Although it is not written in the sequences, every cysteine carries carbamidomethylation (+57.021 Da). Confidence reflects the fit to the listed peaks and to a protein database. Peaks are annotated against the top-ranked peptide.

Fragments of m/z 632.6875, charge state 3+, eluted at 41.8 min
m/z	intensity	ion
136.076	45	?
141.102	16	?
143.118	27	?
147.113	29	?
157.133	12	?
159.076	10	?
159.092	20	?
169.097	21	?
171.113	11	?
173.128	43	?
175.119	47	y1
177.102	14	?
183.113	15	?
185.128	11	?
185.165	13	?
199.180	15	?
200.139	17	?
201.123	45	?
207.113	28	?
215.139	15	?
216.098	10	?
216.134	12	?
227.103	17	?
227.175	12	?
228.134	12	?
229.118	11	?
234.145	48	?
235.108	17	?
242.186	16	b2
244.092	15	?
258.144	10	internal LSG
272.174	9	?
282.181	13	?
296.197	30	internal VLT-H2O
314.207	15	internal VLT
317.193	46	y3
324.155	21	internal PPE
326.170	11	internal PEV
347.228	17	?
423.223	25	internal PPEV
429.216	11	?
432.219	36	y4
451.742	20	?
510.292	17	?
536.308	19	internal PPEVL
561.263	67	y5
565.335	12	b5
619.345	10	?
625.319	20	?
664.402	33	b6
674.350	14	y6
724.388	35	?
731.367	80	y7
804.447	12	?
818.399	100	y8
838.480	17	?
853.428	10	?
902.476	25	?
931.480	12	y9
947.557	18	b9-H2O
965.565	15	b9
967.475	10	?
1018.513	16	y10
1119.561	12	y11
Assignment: KIPPEVLTSLSGIEDAAR (almost certain, 99%)
PTMs: none; Calculated mass: 1895.0364 Da; Intensity explained: 45%; Cleavages seen: 13 of 17; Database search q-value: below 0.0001; From protein: Lon protease (lon, B6EHK6); Species: Aliivibrio salmonicida; Observed mass: 1895.041 Da

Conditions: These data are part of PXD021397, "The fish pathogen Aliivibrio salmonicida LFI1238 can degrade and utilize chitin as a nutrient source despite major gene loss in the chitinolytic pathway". Sample organism: Aliivibrio salmonicida LFI1238. Recorded for this sample: strain: LFI1238; medium: minimal medium with 1% beta-chitin as sole carbon source; time: mid-exponential phase. Proteolysis: trypsin. The instrument was Q Exactive, and the fragmentation method was HCD.